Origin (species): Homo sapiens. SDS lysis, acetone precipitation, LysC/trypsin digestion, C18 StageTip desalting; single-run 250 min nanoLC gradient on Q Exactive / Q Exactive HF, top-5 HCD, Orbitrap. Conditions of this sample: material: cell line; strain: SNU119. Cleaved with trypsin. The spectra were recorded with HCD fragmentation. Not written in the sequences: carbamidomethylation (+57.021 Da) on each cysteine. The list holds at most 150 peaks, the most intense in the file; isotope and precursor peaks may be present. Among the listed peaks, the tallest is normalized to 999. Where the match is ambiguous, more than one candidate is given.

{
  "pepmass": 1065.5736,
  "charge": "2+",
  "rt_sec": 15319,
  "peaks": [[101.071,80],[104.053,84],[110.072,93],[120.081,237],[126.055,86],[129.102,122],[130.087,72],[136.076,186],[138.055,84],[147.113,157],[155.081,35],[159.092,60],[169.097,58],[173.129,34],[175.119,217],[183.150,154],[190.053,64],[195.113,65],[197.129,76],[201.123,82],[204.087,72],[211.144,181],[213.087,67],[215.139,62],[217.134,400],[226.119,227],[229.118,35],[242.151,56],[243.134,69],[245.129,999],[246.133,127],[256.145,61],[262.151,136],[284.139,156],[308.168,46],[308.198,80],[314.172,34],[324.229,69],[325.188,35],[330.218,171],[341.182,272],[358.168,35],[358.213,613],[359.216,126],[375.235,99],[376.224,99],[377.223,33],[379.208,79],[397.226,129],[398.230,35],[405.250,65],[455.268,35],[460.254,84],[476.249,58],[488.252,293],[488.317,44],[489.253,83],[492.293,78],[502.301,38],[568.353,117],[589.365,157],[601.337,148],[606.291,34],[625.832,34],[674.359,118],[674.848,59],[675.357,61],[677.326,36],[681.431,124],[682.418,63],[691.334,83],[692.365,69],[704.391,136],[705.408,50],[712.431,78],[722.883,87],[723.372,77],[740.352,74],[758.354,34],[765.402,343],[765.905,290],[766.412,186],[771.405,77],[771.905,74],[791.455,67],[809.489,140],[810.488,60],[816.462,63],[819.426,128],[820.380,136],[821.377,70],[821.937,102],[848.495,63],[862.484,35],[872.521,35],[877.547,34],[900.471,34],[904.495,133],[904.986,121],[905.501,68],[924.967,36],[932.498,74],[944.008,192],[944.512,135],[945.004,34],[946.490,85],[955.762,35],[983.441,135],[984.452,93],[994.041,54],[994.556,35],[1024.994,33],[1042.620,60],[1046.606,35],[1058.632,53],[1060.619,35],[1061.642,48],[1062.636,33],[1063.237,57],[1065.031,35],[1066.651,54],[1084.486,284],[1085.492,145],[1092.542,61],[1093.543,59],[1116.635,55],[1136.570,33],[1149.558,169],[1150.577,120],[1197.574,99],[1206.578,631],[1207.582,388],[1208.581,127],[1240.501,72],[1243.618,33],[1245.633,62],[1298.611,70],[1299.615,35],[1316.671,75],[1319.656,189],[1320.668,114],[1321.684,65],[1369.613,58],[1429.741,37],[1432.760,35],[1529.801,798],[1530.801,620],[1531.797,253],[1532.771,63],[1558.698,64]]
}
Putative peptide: (+43.01)-TVPFLPLLGGCIDDTILSR
Conf.: high, 99%
Modified residues: carbamylation on the N-terminus
Formula: C95H156N24O29S
Intensity explained: 56%
Bonds covered: 17 of 18
Organism: Homo sapiens
Stretches of unproven order: T1-V2
Fragment annotation: 120.081 is immonium F, 173.129 is internal-LS-CO, 175.119 is y1, 183.150 is internal-LP-CO, 197.129 is internal-VP, 201.123 is internal-LS, 211.144 is internal-LP, 215.139 is internal-TI, 226.119 is b2-H2O, 229.118 is internal-ID, 245.129 is y2-NH3, 246.133 is y2-NH3 13C, 262.151 is y2, 324.229 is internal-LPL, 341.182 is b3, 358.213 is y3-NH3, 359.216 is y3-NH3 13C, 375.235 is y3, 455.268 is internal-PFLP, 460.254 is a4, 488.252 is b4, 488.317 is y4, 489.253 is b4 13C, 568.353 is internal-PFLPL, 589.365 is y5, 601.337 is b5, 681.431 is internal-PFLPLL, 704.391 is y6, 765.402 is y14²⁺, 765.905 is y14²⁺ 13C, 766.412 is y14²⁺ 13C2, 819.426 is y7, 821.937 is y15²⁺, 932.498 is y8, 944.008 is y17²⁺, 944.512 is y17²⁺ 13C, 1092.542 is y9, 1093.543 is y9 13C, 1149.558 is y10, 1206.578 is y11, 1207.582 is y11 13C, 1208.581 is y11 13C2, 1319.656 is y12, 1320.668 is y12 13C, 1432.760 is y13, 1529.801 is y14, 1530.801 is y14 13C, 1531.797 is y14 13C2